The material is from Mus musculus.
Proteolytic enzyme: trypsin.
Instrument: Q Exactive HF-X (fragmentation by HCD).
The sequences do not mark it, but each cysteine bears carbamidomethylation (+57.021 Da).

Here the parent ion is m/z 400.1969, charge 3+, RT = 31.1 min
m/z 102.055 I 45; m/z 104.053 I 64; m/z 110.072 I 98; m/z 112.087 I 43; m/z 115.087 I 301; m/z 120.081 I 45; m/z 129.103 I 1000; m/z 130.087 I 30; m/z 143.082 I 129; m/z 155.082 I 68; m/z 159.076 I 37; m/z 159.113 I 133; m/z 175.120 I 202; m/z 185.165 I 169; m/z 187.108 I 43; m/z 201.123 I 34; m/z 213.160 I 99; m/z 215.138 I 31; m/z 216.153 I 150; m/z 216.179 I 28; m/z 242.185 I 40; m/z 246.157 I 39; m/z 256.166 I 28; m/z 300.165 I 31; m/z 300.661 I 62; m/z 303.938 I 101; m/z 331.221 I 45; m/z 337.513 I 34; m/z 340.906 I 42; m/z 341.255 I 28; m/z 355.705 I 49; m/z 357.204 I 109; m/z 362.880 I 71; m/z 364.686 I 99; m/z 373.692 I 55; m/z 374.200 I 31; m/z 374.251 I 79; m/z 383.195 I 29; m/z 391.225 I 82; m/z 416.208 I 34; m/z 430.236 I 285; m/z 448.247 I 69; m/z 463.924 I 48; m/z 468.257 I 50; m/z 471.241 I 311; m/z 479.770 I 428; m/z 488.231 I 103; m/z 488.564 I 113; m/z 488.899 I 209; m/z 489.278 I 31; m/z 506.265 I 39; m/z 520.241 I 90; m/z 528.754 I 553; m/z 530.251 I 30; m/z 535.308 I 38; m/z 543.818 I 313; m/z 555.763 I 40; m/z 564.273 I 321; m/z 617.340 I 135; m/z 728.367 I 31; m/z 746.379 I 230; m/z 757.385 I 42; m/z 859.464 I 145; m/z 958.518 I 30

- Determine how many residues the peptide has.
  It has 10 residues.

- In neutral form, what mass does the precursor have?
  1197.569 Da, found by subtracting 1.00728 from the m/z and multiplying the difference by 3.

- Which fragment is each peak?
  y1 175.120
y2 331.221
y5++ 355.705
y6++ 391.225
y7++ 471.241
y8++ 528.754
y9++ 564.273
b2 143.082
y8-NH3++ 520.241
y9-NH3++ 555.763
a2 115.087
imm E 102.055
imm H 110.072
imm R-NH3 112.087

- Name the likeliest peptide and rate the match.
  1. AADCAHELRR - secure, 99%

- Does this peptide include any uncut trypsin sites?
  Count: 1. Location: after R9.

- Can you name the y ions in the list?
  y1, y2, y5, y6, y7, y8 and y9.